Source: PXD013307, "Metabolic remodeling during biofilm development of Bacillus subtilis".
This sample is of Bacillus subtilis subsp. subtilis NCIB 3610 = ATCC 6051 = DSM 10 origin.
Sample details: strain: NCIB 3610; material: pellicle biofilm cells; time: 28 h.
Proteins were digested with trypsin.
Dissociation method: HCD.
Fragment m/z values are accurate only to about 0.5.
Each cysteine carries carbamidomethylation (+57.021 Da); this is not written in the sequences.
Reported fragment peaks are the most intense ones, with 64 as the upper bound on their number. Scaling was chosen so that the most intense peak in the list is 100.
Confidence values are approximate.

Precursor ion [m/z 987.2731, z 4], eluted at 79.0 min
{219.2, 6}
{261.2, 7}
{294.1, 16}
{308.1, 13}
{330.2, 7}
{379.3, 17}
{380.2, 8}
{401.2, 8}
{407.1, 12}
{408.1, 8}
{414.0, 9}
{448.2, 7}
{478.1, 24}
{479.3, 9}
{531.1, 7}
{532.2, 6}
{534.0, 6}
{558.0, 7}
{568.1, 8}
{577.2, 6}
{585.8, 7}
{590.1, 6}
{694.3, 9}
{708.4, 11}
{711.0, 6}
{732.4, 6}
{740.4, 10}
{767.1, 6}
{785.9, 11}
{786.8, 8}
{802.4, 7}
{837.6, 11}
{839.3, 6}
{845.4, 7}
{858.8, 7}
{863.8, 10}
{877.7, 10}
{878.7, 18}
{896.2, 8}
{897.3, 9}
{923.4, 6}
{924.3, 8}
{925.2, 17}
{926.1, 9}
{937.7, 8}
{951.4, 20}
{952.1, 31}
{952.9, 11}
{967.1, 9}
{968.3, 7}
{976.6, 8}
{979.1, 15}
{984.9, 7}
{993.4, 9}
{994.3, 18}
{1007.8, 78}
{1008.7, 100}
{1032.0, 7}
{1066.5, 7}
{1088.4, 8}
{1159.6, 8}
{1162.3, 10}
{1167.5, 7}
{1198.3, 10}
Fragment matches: 1007.8 -> b18²⁺ | 478.1 -> y4 | 951.4 -> b17²⁺ | 294.1 -> y2 | 407.1 -> y3 | 785.9 -> b14²⁺ | 708.4 -> y6 | 837.6 -> y7 | 877.7 -> b16²⁺ | 479.3 -> y4 isotope | 967.1 -> y18²⁺ | 1088.4 -> b9 | 924.3 -> y8 | 577.2 -> y5
Top hit: MRELGMLTRPLGDVIAFLPPLASTAEELSEMVAIM(ox)K
Estimated probability: 90%
PTMs: oxidation on M35 | Elemental formula: C174H293N43O52S4 | Error: +3.7 ppm | Share of listed intensity explained: 30% | Organism: Bacillus subtilis | Precursor neutral mass: 3945.063 Da | Stretches of unproven order: M1-R9, P10-V14, I15-A16, P19-L28, M35-K36